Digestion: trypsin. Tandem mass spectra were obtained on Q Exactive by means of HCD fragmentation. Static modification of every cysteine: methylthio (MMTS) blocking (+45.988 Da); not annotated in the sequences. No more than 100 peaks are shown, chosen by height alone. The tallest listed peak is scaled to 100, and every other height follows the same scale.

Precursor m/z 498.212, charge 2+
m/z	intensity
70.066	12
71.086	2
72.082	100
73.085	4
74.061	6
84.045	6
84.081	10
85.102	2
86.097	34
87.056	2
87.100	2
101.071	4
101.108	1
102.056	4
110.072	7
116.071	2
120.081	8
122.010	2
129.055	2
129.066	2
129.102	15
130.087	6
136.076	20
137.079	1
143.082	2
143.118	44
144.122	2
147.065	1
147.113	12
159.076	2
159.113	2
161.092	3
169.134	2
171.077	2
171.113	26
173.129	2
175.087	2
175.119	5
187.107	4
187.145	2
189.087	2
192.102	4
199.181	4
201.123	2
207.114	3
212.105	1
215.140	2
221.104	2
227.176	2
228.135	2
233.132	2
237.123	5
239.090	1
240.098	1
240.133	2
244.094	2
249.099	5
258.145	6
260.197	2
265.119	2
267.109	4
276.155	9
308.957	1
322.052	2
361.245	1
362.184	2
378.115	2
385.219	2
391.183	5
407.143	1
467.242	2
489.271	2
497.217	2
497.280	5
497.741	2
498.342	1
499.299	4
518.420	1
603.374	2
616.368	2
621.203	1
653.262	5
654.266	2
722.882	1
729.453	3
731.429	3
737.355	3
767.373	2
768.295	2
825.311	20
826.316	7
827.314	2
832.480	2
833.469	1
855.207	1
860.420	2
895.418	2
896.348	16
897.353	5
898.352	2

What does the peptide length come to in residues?
9 residues in total.

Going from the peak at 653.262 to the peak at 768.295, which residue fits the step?
A residue mass of 115.027, that of aspartate (D), matches the observed gap of 115.033.

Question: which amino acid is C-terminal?
It is lysine (K).

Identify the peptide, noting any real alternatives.
VAGDCLDEK - 99%

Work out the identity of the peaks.
72.082 [V immonium], 73.085 [V immonium M+1], 84.045 [E-H2O immonium], 84.081 [K-NH3 immonium], 86.097 [L/I immonium], 87.100 [L/I immonium M+1], 101.071 [internal AG-CO], 101.108 [K immonium], 102.056 [E immonium], 129.066 [internal AG], 129.102 [y1-H2O], 130.087 [y1-NH3], 143.118 [a2], 144.122 [a2 M+1], 147.113 [y1], 171.113 [b2], 228.135 [b3], 244.094 [internal AGD], 258.145 [y2-H2O], 276.155 [y2], 322.052 [internal GDC], 378.115 [internal DCL], 391.183 [y3], 653.262 [y5], 654.266 [y5 M+1], 768.295 [y6], 825.311 [y7], 826.316 [y7 M+1], 827.314 [y7 M+2], 896.348 [y8], 897.353 [y8 M+1], 898.352 [y8 M+2]